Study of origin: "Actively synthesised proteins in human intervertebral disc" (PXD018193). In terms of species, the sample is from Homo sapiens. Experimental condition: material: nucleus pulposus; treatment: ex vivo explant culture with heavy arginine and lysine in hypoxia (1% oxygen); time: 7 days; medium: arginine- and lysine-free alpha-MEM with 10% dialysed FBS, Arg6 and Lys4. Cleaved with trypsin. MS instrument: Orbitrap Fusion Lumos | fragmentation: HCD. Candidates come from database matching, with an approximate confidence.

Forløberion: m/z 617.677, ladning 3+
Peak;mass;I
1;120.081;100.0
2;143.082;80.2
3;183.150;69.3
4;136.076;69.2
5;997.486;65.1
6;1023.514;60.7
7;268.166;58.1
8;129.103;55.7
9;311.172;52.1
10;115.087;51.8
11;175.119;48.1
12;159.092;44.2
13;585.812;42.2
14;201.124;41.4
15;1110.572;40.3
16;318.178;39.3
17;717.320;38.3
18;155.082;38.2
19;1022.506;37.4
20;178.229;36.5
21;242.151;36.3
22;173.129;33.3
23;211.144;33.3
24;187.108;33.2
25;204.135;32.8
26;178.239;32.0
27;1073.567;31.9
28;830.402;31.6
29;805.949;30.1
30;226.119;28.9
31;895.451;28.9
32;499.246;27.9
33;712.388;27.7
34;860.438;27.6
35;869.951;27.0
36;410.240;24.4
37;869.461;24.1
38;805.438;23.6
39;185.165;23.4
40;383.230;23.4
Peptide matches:
  [Carbamyl]-VVSVLTVLHQDWLNGK, probability 0.80
  something else, probability 0.20
Precursor neutral mass: 1850.009 Da
Ions assigned:
115.09	a1
129.10	y1-H2O
143.08	b1
159.09	imm. W
187.11	y2-NH3
204.14	y2
242.15	b2
311.17	b3-H2O
318.18	y3
410.24	b4-H2O
499.25	y8^2+
712.39	y12^2+
805.44	y14^2+
997.49	y8
1110.57	y9